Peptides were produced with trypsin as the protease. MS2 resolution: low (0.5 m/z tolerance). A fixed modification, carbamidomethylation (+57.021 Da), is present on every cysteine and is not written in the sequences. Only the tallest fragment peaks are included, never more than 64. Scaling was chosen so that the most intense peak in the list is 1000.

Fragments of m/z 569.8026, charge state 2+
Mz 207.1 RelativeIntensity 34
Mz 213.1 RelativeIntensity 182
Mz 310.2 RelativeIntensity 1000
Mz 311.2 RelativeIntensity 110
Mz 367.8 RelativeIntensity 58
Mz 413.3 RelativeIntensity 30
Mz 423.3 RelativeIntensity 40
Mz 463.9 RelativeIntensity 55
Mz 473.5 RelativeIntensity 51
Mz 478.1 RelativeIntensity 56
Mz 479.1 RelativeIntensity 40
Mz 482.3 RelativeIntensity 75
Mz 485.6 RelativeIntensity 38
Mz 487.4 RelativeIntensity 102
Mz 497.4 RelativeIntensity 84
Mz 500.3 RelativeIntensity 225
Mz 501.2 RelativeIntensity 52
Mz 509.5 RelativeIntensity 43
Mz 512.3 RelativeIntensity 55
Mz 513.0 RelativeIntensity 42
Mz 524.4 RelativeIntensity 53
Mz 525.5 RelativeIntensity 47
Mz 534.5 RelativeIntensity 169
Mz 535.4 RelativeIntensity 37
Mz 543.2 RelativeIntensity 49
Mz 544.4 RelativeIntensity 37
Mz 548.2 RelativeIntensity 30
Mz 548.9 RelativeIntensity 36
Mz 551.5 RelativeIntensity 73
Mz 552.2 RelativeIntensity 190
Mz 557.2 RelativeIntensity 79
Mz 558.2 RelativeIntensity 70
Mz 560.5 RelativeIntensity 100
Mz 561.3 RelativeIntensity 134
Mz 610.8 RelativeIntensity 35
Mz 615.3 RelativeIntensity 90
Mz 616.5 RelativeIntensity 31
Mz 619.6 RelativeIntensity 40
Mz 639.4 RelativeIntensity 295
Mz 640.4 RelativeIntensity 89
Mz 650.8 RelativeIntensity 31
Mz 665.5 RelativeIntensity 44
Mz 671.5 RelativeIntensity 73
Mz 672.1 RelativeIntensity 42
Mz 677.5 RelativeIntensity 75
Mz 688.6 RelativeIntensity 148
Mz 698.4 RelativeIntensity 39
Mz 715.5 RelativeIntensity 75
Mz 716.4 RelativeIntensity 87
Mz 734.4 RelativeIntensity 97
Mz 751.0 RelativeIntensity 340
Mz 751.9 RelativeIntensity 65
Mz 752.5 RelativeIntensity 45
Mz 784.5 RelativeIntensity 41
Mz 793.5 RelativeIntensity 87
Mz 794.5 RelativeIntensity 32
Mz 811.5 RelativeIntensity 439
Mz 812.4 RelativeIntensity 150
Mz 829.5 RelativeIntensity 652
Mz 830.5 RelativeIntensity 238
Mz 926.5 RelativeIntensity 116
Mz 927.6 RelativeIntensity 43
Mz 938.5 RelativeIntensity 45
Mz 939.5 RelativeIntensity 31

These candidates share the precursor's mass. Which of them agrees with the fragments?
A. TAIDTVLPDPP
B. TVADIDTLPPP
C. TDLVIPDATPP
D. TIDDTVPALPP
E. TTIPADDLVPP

Best fit: B

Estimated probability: 0.99
Explained peaks:
| m/z | ion |
|---|---|
| 213.1 | y2 |
| 310.2 | y3 |
| 423.3 | y4 |
| 482.3 | b5-H2O |
| 500.3 | b5 |
| 501.2 | b5 iso1 |
| 524.4 | y5 |
| 615.3 | b6 |
| 639.4 | y6 |
| 640.4 | y6 iso1 |
| 698.4 | b7-H2O |
| 716.4 | b7 |
| 734.4 | y7-H2O |
| 752.5 | y7 |
| 811.5 | b8-H2O |
| 812.4 | b8-H2O iso1 |
| 829.5 | b8 |
| 830.5 | b8 iso1 |
| 926.5 | b9 |
| 927.6 | b9 iso1 |
| 938.5 | y9 |
| 939.5 | y9 iso1 |